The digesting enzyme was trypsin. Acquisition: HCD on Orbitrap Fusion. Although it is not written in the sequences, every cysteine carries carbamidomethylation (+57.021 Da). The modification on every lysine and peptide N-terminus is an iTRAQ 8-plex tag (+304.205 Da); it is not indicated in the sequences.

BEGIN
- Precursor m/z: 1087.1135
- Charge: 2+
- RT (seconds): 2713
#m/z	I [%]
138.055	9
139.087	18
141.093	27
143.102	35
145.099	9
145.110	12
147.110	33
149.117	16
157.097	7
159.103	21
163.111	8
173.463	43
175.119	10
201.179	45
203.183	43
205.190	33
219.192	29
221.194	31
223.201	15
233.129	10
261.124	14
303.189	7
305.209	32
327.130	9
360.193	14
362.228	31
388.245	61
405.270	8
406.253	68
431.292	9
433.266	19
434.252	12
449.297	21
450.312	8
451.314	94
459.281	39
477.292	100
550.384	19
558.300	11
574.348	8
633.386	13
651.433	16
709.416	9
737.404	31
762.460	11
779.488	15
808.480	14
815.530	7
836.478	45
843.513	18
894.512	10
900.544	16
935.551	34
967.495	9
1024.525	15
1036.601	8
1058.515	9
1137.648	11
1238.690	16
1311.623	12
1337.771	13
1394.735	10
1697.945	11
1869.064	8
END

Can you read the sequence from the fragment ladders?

Precursor (2+) at m/z 1087.1135: neutral mass 2172.212 Da.

The y series goes from the C-terminus, and its starting value is water plus a proton (19.018):
y1 451.314: +432.296 = K(+304.21)
y2 550.384: +99.070 = V
y3 651.433: +101.049 = T
y4 779.488: +128.055 = Q
y5 894.512: +115.024 = D
y(n) 1137.648: +243.136 = perhaps R + S (order unknown)
y(n) 1238.690: +101.042 = T
y(n) 1337.771: +99.081 = V
From the final y ion to the full peptide (MH+): 835.45 = an unassigned stretch

b series from the N-terminal end, starting value H+ (1.007):
b1 406.253: +405.246 = T with the terminal +304.21
b2 477.292: +71.039 = A
b3 574.348: +97.056 = P
b4 737.404: +163.056 = Y
b5 836.478: +99.074 = V
b6 935.551: +99.073 = V
b7 1036.601: +101.050 = T
b(n) 1394.735: +358.134 = an unassigned stretch

Putting the steps together: TAPYVVT{243.136}DQTVK. This is not a full sequence.

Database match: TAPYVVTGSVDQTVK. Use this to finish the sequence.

GSV weighs 243.122, for the gap of 243.136.
Total: 2172.225 Da calculated, 2172.212 Da from the precursor.

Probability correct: 0.99
Peak assignments: 233.129 (int PY-CO); 261.124 (int PY); 305.209 (intact tag); 360.193 (int PYV); 406.253 (b_1); 449.297 (a_2); 451.314 (y_1); 459.281 (b_2-H2O); 477.292 (b_2); 550.384 (y_2); 574.348 (b_3); 651.433 (y_3); 709.416 (a_4); 737.404 (b_4); 762.460 (y_4-NH3); 779.488 (y_4); 808.480 (a_5); 836.478 (b_5); 894.512 (y_5); 935.551 (b_6); 1036.601 (b_7); 1137.648 (y_8); 1238.690 (y_9); 1337.771 (y_10); 1394.735 (b_11)